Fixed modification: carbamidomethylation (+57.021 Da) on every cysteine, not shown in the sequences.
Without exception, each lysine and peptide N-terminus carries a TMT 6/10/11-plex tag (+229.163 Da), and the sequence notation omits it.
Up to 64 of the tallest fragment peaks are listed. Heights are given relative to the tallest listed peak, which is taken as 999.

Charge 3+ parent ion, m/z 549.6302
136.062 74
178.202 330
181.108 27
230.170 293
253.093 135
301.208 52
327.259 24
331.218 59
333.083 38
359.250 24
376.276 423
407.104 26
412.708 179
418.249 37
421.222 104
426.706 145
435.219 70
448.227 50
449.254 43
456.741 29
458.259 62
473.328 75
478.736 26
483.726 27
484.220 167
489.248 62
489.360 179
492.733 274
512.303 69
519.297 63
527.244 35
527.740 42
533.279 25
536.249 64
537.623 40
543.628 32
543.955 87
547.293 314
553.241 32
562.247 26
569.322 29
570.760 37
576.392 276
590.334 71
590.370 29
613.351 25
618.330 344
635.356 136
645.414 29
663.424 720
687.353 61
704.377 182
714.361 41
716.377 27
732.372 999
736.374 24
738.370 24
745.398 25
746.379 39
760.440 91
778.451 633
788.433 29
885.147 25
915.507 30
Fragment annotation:
m/z 230.170: tag ion
m/z 253.093: int. HD
m/z 331.218: b1
m/z 359.250: y1-NH3
m/z 376.276: y1
m/z 418.249: b2
m/z 426.706: b6-NH3++
m/z 435.219: b6++
m/z 449.254: y6-H2O++
m/z 458.259: y6++
m/z 483.726: b7-H2O++
m/z 484.220: b7-NH3++
m/z 489.360: y2
m/z 492.733: b7++
m/z 519.297: a3
m/z 527.244: b8-H2O++
m/z 527.740: b8-NH3++
m/z 536.249: b8++
m/z 543.628: parent-H2O+++
m/z 543.955: parent-NH3+++
m/z 547.293: b3
m/z 570.760: b9-H2O++
m/z 576.392: y3
m/z 590.334: a4
m/z 618.330: b4
m/z 645.414: y4-H2O
m/z 663.424: y4
m/z 704.377: a5
m/z 714.361: b5-H2O
m/z 732.372: b5
m/z 760.440: y5-H2O
m/z 778.451: y5
m/z 915.507: y6
Hits: {"TSEANHDSSLK": "99%"}
Modifications: only the fixed ones
Calculated mass: 1645.8677 Da
Precursor mass error: +0.6 ppm
Intensity explained: 77%
Bond coverage: 10 of 10
Source protein: Carbonic anhydrase 1 (Ca1, P13634)
Location: 36-46

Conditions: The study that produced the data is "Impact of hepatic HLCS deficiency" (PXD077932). Organism(s): Mus musculus. Recorded for this sample: run type: fraction series; material: liver; genotype: Hlcs floxed; time: 24 h fasted; tmt mix: eGFP-injected control and iCre-injected Hlcs liver knockout; fraction: 18. Proteolysis: trypsin. Instrument used: Orbitrap Fusion Lumos. Fragmentation used: HCD.